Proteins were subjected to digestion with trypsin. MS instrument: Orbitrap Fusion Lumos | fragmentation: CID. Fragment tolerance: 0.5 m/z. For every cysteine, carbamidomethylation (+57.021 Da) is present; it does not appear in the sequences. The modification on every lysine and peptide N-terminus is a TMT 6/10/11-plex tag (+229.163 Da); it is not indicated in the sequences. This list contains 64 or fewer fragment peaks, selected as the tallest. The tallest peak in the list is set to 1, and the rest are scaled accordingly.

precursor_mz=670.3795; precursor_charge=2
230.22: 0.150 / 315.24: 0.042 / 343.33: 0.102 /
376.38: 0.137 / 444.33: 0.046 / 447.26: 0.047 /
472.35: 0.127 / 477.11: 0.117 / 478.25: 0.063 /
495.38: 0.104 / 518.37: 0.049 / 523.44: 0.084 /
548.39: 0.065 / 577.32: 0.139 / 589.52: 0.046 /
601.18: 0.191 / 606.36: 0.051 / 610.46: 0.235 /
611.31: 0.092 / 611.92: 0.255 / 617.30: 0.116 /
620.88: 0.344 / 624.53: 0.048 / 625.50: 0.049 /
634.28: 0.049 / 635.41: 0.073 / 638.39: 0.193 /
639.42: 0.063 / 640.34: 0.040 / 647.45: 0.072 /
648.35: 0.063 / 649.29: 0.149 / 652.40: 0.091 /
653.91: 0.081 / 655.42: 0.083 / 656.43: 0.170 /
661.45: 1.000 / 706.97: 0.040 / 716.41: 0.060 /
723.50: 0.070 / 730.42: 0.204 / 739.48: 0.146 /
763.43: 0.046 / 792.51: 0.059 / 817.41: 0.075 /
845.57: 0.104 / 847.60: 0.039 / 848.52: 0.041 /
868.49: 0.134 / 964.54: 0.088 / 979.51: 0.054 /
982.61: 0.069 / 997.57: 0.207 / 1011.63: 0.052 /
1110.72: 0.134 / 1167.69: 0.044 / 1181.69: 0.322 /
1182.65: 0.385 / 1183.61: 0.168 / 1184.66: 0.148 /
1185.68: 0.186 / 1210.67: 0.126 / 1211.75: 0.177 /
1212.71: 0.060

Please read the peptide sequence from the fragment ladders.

With m/z 670.3795 and charge 2+, the precursor has a neutral mass of 1338.744 Da.

Beginning at water plus a proton (19.018), read the y ions from the C-terminus:
y1 376.38: +357.36 = K(+229.16)
y2 523.44: +147.06 = F
y3 610.46: +87.02 = S
y4 739.48: +129.02 = E
y5 868.49: +129.01 = E
y6 997.57: +129.08 = E
From the last y ion to the whole peptide (MH+): 342.18 = L/I with the terminal +229.16

b series from the N-terminal end, starting value H+ (1.007):
b1 343.33: +342.32 = L/I with the terminal +229.16
b2 472.35: +129.02 = E
b4 730.42: +258.07 = tentatively E + E
b5 817.41: +86.99 = S
b6 964.54: +147.13 = F
Spacing between the final b ion and MH+ minus water: 357.20 = K(+229.16)

The peptide that matches is LEEESFK, with a calculated mass of 1338.744 Da. The masses do not tell L from I, so that choice is not read from the ladders.

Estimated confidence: firm
Peak annotations:
315.24	a1
343.33	b1
376.38	y1
444.33	a2
472.35	b2
523.44	y2
610.46	y3
611.31	y3 M+1
661.45	parent-H2O(2+)
730.42	b4
739.48	y4
817.41	b5
868.49	y5
964.54	b6
979.51	y6-H2O
997.57	y6